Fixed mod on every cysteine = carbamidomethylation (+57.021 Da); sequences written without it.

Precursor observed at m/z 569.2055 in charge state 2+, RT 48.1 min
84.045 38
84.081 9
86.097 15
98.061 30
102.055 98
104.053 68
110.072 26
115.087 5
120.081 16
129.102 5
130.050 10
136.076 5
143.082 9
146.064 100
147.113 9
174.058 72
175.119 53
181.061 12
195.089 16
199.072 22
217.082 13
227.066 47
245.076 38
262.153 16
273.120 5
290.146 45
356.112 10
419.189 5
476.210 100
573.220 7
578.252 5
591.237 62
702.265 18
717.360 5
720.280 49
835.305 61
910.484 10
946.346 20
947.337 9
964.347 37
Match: [Acetyl]-MEDEDGEDR [secure, 99%]
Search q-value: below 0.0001; Organism: Mus musculus
Peaks accounted for: immonium E-H2O 84.045 | immonium E 102.055 | immonium M 104.053 | a1+ 146.064 | b1+ 174.058 | y1+ 175.119 | internal ED-CO 217.082 | internal ED-H2O 227.066 | internal ED 245.076 | y2-NH3+ 273.120 | y2+ 290.146 | y3+ 419.189 | y4+ 476.210 | y5+ 591.237 | y6-H2O+ 702.265 | y6+ 720.280 | y7+ 835.305 | y8-H2O+ 946.346 | y8+ 964.347

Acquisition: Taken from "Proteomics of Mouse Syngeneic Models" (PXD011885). The biological source of the sample is Mus musculus. Sample details: strain: LLCsr; tumor type: lung cancer; extract: membrane-enriched fraction. Protein cleavage by trypsin. Which instrument and fragmentation? Q Exactive and HCD.